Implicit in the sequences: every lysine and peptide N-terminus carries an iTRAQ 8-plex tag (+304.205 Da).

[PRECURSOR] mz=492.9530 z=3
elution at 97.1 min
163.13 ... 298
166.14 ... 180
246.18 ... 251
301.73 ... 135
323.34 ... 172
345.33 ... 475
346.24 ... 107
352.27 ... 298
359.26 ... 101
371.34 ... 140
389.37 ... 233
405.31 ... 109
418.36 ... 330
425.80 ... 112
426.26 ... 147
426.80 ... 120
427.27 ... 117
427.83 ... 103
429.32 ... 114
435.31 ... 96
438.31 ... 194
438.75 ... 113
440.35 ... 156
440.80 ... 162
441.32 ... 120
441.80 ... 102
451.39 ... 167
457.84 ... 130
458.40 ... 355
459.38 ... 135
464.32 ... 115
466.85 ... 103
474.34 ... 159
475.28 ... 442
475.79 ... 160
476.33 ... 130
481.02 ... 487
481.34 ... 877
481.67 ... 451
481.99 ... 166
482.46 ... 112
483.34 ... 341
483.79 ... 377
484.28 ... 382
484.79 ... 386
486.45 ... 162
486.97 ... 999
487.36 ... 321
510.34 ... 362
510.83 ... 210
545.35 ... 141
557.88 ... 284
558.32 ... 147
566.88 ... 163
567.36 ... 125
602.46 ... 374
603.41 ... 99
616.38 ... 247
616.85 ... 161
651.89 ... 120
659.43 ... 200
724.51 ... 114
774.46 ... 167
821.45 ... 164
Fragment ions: y2 (246.18), y3 (345.33), b1 (418.36), y8++ (438.31), y4-H2O (440.35), y4 (458.40), y4 M+1 (459.38), b6++ (466.85), precursor-H2O+++ (486.97), b7++ (510.34), y5 (545.35), b8++ (566.88), b3 (602.46), b3 M+1 (603.41), b9++ (616.38), b10++ (651.89), y6 (659.43), y7 (774.46)
Peptide: IALTDNSLVAR (99%)
Bonds covered: 9 of 10; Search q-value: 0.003; Residues whose order the peaks leave open: A2-L3

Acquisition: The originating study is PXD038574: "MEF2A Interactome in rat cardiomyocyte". The specimen is from Rattus norvegicus. Recorded for this sample: strain: Sprague Dawley; material: primary neonatal cardiomyocytes; treatment: anti-Flag immunoprecipitation; medium: DMEM/F12 with 10% fetal bovine serum; mixed conditions: 3 Flag-MEF2A transfected and 3 non-transfected control IPs. For digestion, trypsin was used. Instrument and fragmentation method: Orbitrap Fusion, CID. Low-resolution MS/MS; allow 0.5 m/z on fragment masses.